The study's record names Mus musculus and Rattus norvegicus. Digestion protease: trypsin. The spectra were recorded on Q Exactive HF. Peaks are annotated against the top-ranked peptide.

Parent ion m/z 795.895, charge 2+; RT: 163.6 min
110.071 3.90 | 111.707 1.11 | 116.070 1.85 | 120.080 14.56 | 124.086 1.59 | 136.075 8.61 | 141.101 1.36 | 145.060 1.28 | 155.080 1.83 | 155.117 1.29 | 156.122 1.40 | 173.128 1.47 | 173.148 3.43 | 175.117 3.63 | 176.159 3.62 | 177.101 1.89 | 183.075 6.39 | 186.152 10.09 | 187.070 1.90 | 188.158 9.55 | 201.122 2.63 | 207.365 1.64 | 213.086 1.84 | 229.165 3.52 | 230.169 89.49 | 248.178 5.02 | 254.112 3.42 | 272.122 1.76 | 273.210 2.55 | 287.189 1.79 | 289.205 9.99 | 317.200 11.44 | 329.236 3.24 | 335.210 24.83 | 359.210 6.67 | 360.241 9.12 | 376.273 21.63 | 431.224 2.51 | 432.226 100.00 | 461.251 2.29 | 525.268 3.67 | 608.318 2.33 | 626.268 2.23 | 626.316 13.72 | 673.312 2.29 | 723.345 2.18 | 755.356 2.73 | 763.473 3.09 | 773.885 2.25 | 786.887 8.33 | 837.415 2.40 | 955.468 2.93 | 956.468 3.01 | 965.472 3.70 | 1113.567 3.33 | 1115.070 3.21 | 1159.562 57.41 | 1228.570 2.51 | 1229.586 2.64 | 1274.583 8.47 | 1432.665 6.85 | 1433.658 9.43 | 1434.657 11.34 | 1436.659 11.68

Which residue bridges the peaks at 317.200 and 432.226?
The residue matching the gap of 115.026 is aspartate (D), residue mass 115.027.

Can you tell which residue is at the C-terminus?
Lysine, symbol K.

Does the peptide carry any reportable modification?
Yes, it has a TMT 6/10/11-plex tag on the N-terminus, methylthio (MMTS) blocking on C9 and a TMT 6/10/11-plex tag on K10.

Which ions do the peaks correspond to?
120.080: immonium F | 173.128: SI-CO internal | 201.122: SI internal | 230.169: intact tag | 289.205: a1 | 317.200: b1 | 376.273: y1 | 432.226: b2 | 461.251: a3 | 525.268: y2 | 626.316: y3 | 723.345: b5 | 755.356: y4 | 786.887: prec-H2O²⁺ | 955.468: y6 | 956.468: y6 M+1 | 965.472: b7 | 1159.562: y8 | 1274.583: y9

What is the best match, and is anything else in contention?
1) [+229.1629]-SDGFSIETC[+45.9877]K[+229.1629] (99%)

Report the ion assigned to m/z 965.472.
The identity of the m/z 965.472 peak is b7: the first 7 residues (SDGFSIE), charge 1+.

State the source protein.
Calpain-2 catalytic subunit (Capn2, O08529, Mus musculus), residues 569 to 578; the same sequence is also encoded elsewhere (other genes: 1).

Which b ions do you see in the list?
b1, b2, b5 and b7.

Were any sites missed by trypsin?
None.